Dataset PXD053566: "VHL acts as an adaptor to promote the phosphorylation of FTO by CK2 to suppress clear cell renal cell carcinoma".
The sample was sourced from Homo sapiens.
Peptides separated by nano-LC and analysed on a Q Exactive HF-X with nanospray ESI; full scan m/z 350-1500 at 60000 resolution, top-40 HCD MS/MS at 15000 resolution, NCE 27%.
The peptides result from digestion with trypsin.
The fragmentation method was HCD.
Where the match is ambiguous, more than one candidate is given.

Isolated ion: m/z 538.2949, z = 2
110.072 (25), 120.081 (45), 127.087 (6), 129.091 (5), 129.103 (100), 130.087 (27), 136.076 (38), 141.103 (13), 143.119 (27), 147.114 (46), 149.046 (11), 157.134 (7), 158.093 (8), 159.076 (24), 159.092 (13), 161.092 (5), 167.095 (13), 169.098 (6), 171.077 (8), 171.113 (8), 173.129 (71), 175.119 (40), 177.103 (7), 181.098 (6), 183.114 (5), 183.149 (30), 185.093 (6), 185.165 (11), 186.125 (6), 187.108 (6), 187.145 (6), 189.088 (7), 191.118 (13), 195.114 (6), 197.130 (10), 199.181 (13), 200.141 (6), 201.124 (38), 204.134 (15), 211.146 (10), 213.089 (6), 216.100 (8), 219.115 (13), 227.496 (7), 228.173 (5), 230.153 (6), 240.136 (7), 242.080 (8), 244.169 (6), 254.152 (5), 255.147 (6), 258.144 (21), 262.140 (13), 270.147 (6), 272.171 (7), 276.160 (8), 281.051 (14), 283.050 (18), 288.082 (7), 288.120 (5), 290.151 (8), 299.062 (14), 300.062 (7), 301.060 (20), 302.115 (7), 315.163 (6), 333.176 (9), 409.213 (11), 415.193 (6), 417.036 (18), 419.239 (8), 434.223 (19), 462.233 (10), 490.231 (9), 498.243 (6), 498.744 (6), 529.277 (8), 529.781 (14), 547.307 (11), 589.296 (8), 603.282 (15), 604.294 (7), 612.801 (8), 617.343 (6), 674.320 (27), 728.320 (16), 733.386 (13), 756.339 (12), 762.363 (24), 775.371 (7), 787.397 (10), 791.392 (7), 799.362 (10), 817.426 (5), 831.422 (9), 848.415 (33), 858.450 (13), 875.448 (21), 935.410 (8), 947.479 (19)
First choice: KVDWLTE(+57.02)K (0.75)
Matched peaks: 129.103 y1-H2O; 130.087 y1-NH3; 147.114 y1; 159.092 immonium W; 211.146 b2-NH3; 228.173 b2; 315.163 y2-H2O; 333.176 y2; 434.223 y3; 529.277 b4; 529.781 precursor-NH3(2+); 547.307 y4; 733.386 y5; 848.415 y6; 947.479 y7